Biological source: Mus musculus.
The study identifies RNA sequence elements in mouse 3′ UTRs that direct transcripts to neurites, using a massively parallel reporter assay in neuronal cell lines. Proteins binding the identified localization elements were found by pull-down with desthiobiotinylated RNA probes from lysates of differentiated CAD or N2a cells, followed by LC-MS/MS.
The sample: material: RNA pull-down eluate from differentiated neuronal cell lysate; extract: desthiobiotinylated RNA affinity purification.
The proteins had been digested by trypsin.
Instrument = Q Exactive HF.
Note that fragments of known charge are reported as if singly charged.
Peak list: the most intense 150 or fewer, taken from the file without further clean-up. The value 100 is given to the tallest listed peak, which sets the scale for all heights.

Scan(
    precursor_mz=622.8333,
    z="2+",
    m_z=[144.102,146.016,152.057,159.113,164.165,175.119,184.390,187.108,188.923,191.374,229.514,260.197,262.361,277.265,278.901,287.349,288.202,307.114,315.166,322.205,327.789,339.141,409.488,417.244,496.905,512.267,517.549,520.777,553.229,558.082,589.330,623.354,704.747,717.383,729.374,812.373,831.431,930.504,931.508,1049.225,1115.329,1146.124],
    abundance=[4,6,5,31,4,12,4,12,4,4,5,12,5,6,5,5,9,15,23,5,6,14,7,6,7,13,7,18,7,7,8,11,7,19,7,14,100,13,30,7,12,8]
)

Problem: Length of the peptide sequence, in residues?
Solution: Number of residues: 12.

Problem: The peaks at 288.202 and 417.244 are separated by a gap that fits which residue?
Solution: The residue matching the gap of 129.042 is glutamate (E), residue mass 129.043.

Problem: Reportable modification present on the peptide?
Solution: No modification to report.

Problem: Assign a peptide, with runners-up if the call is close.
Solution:
1) SVQVNGAATELR	near certain

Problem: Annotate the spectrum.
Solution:
159.113,a2+
175.119,y1+
187.108,b2+
288.202,y2+
315.166,b3+
417.244,y3+
520.777,y10-H2O++
589.330,y5+
717.383,y7+
831.431,y8+
930.504,y9+

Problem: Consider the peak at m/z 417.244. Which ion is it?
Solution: For m/z 417.244, the assignment is y3+: the last 3 residues (ELR), charge 1+.